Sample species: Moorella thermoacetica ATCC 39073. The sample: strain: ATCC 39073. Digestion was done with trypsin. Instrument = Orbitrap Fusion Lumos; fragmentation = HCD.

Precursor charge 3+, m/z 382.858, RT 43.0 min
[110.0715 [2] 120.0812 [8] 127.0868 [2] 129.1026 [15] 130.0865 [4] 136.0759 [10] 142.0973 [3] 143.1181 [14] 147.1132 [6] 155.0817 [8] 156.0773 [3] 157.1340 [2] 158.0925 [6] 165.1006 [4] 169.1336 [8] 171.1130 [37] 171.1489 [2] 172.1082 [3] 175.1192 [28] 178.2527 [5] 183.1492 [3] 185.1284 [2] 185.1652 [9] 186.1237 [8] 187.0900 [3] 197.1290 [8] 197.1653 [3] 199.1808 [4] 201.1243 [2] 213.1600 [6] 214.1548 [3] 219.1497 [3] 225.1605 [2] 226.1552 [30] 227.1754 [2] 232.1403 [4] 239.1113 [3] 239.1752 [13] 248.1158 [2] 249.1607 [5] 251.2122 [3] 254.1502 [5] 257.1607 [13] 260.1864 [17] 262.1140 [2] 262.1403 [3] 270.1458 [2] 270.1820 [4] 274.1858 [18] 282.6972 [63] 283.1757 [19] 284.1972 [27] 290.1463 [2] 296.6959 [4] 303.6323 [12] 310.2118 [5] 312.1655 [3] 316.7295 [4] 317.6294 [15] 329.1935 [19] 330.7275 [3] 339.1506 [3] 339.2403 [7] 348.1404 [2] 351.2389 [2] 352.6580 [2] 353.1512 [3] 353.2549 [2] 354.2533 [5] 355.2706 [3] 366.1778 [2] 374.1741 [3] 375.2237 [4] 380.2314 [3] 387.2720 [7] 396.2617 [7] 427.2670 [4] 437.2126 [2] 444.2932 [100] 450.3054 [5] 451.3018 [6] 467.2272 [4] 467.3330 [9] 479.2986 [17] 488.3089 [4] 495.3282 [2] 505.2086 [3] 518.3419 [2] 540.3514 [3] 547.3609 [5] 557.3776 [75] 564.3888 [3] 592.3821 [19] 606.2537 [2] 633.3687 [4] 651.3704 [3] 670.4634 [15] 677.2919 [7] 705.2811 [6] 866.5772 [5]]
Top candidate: NVPGVEALPGR and a calcium ion in place of two protons (+37.947 Da), position not fixed by the fragments (0.40)
Precursor neutral mass: 1145.552 Da
Peak labels:
y1	175.1192
a3	283.1757
y3	329.1935
y5++	257.1607
a2	186.1237
y1-NH3	158.0925
y3++	165.1006
y2	232.1403
y9++	467.2272
y3-NH3	312.1655